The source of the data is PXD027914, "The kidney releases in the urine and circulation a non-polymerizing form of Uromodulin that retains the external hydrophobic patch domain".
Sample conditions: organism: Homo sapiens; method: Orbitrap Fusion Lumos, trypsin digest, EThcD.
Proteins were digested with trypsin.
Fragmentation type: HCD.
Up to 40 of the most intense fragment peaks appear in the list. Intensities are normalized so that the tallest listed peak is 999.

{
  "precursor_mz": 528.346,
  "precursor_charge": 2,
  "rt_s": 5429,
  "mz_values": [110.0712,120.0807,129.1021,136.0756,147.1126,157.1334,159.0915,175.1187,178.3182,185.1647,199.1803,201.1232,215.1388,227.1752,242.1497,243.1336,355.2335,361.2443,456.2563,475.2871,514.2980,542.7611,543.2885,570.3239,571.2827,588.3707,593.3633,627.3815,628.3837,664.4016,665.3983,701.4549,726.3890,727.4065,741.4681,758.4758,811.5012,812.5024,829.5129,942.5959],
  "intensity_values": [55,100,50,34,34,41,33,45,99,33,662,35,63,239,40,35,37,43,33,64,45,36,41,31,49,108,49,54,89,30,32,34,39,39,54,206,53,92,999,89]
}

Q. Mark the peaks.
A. 147.1126 y1 +K; 361.2443 y3 +TL; 475.2871 y4 +N; 588.3707 y5 +L; 701.4549 y6 +I; 758.4758 y7 +G; 829.5129 y8 +A; 942.5959 y9 +I; 227.1752 b2 +II; 355.2335 b4 +AG; 129.1021 y1-18; 811.5012 y8-18; 199.1803 a2; 215.1388 int. TL; 242.1497 int. IAG

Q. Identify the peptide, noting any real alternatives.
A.
1. IIAGILNTLK: confident